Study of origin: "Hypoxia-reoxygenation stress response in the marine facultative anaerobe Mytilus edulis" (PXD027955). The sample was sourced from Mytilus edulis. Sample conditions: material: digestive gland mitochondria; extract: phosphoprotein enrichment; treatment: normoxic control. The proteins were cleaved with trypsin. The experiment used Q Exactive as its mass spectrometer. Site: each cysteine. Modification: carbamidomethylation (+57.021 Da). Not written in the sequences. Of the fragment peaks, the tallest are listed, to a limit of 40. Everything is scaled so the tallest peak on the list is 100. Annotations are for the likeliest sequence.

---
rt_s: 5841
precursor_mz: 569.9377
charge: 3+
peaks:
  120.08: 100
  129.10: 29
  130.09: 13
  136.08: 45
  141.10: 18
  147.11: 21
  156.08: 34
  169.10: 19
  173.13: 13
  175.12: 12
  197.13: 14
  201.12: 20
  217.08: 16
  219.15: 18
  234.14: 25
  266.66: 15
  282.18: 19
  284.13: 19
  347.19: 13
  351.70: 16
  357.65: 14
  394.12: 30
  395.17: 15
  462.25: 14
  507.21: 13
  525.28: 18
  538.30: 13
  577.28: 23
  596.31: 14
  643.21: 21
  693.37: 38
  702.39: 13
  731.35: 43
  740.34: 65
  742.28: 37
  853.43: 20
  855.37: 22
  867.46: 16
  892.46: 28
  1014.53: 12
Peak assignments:
mz,ion
147.11,y1 +K
234.14,y2 +S
731.35,y7
217.08,b2 +ES
129.10,y1-H2O
130.09,y1-NH3
120.08,immonium F
Putative peptide: ESDGSFAAIVPVDEGSK (confidence 90%); or DNGM[+15.9949]HAVIIYDDLSK picked at isotope +1 (confidence 5%)
More than one sequence is compatible with the scan.
PTMs: none
Chemical formula: C73H114N18O29
Bond coverage: 4 of 16
Neutral mass: 1706.791 Da
Residues whose order the peaks leave open: E1-S2, D3-V10, P11-G15